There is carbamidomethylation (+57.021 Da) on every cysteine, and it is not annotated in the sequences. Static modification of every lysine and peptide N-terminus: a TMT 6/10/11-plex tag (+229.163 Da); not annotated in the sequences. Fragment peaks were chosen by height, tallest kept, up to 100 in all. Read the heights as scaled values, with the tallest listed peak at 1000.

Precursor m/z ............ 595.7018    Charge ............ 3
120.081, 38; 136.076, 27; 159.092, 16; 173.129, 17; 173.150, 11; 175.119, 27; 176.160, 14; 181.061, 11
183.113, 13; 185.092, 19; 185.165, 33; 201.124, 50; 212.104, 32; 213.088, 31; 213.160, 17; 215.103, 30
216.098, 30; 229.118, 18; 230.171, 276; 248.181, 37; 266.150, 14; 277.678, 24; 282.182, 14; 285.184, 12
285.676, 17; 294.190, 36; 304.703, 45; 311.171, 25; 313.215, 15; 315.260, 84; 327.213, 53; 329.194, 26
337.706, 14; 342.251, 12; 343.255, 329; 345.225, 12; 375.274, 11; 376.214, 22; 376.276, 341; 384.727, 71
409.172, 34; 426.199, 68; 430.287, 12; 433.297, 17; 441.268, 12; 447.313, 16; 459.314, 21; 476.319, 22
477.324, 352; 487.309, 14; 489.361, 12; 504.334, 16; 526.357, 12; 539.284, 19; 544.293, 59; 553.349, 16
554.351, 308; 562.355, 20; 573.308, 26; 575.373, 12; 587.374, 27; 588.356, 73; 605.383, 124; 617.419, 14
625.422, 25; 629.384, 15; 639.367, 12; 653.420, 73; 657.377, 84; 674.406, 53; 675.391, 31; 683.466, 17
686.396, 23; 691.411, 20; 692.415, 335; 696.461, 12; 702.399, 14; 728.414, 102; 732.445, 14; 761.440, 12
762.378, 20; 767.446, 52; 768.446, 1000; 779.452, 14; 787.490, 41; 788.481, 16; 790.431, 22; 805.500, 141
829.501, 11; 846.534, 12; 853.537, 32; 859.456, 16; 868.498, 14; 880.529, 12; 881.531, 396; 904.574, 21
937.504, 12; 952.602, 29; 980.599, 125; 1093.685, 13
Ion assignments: 376.276 is y1 +K, 477.324 is y2 +T, 605.383 is y3 +Q, 692.415 is y4 +S, 805.500 is y5 +L, 904.574 is y6 +V, 343.255 is b1 +L, 554.351 is b3 +PN, 653.420 is b4 +V, 768.446 is b5 +D, 881.531 is b6 +L, 980.599 is b7 +V, 1093.685 is b8 +L, 459.314 is y2-H2O, 587.374 is y3-H2O, 588.356 is y3-NH3, 294.190 is y3-H2O++, 674.406 is y4-H2O, 675.391 is y4-NH3, 337.706 is y4-H2O++, 787.490 is y5-H2O, 315.260 is a1, 526.357 is a3, 625.422 is a4, 853.537 is a6, 952.602 is a7, 173.129 is LS-CO internal, 183.113 is LS-H2O internal, 185.165 is LV-CO internal, 201.124 is LS internal, 212.104 is PN internal, 213.160 is LV internal, 215.103 is VD internal, 216.098 is SQ internal, 229.118 is DL internal, 311.171 is PNV internal, 426.199 is PNVD internal, 441.268 is DLVL internal, 539.284 is PNVDL internal, 230.171 is cleaved tag
Possible sequences: {"LPNVDLVLSQTK": "very high"}
Molecular formula: C75[13C]8H143N17[15N]2O23; Monoisotopic mass: 1784.0813 Da; Mass error: +1.3 ppm; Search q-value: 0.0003; Protein: Laminin subunit beta-3 (LAMB3, Q13751); Position in protein: 942-953; Species: Homo sapiens; Precursor neutral mass: 1784.084 Da; Order not fixed by the main ion series: P2-N3

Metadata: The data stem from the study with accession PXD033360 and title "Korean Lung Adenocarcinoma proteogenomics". Derived from Homo sapiens. The sample: material: lung tissue; clinical group: never-smoker lung adenocarcinoma without EGFR or ALK alteration; extract: tryptic peptides, high-pH reversed-phase fraction, global proteome; fraction: 20. Proteolysis: trypsin. Acquisition: HCD on Q Exactive.